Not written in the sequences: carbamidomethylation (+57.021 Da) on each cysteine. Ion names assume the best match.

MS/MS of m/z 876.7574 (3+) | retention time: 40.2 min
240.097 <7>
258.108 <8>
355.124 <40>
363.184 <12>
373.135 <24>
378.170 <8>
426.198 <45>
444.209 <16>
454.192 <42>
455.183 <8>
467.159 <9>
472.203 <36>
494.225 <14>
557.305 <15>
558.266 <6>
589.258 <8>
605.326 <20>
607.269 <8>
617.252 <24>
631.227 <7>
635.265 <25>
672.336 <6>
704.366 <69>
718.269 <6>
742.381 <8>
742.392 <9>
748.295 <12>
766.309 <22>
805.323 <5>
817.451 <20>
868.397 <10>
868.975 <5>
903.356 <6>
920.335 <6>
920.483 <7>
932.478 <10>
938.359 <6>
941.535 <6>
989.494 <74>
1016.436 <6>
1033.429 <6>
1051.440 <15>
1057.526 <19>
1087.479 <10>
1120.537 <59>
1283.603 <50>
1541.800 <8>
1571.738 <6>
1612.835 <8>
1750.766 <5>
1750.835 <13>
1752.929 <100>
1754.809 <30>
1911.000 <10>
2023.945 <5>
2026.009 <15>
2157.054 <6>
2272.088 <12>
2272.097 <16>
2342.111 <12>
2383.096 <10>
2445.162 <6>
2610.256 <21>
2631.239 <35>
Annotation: 605.326: y5, 742.392: y6, 1057.526: y9, 1541.800: y14, 1612.835: y15, 920.483: y18^2, 1911.000: y19, 2026.009: y20, 2157.054: y21, 2272.088: y22, 472.203: b5, 718.269: b7, 903.356: b10, 1016.436: b11, 1087.479: b12, 1571.738: b17, 2023.945: b21, 2383.096: b24, 363.184: y6-17^2, 454.192: b5-18, 444.209: a5
Leading candidate: SPTADMDAGGLAGTVNIDTVHPFDVK
Probability: 0.90
Runners-up: none
Modifications: none
Chemical formula: C113H178N30O40S
Theoretical neutral mass: 2627.2537 Da
Precursor error: -1.3 ppm
Explained intensity: 23%
Bonds covered: 12 of 25
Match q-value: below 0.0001
Source protein: TonB-dependent receptor (CCNA_00573, A0A0H3C423)
Protein positions: 187-212
Observed mass: 2627.250 Da
Stretches of unproven order: S1-A4, G13-I17, D18-V20, P22-D24, V25-K26

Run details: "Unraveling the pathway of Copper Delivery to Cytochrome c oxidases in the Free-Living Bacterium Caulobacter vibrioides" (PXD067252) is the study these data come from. Source organism: Caulobacter vibrioides NA1000. Peptides were produced with trypsin as the protease. The experiment used timsTOF Pro as its mass spectrometer.